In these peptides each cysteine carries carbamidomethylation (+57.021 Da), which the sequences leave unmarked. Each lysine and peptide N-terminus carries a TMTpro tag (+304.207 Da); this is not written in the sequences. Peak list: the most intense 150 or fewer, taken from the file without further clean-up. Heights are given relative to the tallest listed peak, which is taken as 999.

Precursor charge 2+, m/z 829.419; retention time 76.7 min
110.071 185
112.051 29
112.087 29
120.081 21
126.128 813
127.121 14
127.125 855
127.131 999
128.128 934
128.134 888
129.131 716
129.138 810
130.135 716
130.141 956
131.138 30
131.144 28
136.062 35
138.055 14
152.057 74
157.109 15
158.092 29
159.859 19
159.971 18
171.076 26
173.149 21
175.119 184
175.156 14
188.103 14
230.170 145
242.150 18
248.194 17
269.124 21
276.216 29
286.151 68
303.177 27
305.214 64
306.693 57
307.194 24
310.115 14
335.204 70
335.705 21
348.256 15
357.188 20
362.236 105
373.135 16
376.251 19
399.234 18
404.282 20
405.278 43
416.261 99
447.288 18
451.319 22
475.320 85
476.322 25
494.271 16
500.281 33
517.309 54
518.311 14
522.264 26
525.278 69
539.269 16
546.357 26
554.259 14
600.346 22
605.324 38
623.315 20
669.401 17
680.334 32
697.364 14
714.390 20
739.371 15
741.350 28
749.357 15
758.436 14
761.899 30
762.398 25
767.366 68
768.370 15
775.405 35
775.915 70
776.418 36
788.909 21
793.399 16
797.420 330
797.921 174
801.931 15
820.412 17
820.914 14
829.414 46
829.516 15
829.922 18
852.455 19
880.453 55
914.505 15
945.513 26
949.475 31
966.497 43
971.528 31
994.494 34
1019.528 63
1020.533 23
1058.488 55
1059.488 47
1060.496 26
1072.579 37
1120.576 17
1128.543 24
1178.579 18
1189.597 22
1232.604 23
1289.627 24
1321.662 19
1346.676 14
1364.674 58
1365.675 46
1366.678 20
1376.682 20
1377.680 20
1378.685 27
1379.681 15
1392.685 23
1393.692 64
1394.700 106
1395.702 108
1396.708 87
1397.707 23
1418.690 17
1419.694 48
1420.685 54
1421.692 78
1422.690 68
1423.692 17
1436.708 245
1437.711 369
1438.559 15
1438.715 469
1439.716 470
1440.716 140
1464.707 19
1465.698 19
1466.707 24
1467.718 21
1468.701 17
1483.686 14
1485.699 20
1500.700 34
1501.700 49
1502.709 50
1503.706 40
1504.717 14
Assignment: GCTGSLNM(ox)TLQR (prob. 99%)
Theoretical neutral mass: 1656.8248 Da; Matched intensity: 66%; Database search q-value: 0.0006; Protein: PDZ and LIM domain protein 5 (PDLIM5, Q96HC4); Species: Homo sapiens; Measured neutral mass: 1656.823 Da; Order taken from the database: none
Peak identities:
112.087  imm R-NH3
126.128  tag reporter
127.121  tag reporter
127.125  tag reporter
127.131  tag reporter
128.128  tag reporter
128.134  tag reporter
129.131  tag reporter
129.138  tag reporter
130.135  tag reporter
130.141  tag reporter
131.138  tag reporter
131.144  tag reporter
157.109  y1-H2O
158.092  y1-NH3
175.119  y1
286.151  y2-NH3
303.177  y2
305.214  tag ion
362.236  b1
399.234  y3-NH3
416.261  y3
494.271  a2
500.281  y4-NH3
517.309  y4
518.311  y4 M+1
522.264  b2
600.346  y5-CH4SO
623.315  b3
680.334  b4
714.390  y6-CH4SO
739.371  a5
749.357  b5-H2O
767.366  b5
768.370  b5 M+1
797.420  parent-CH4SO++
797.921  parent-CH4SO++ M+1
820.412  parent-H2O++
820.914  parent-H2O++ M+1
829.414  parent++
829.922  parent++ M+1
852.455  a6
880.453  b6
914.505  y8-CH4SO
966.497  a7
971.528  y9-CH4SO
994.494  b7
1072.579  y10-CH4SO
1178.579  b9-CH4SO
1232.604  y11-CH4SO

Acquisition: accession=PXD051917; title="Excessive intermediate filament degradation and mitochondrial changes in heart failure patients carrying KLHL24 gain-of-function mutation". Taxon: Homo sapiens. Proteins were digested with trypsin. Instrument = Orbitrap Exploris 480; fragmentation = HCD.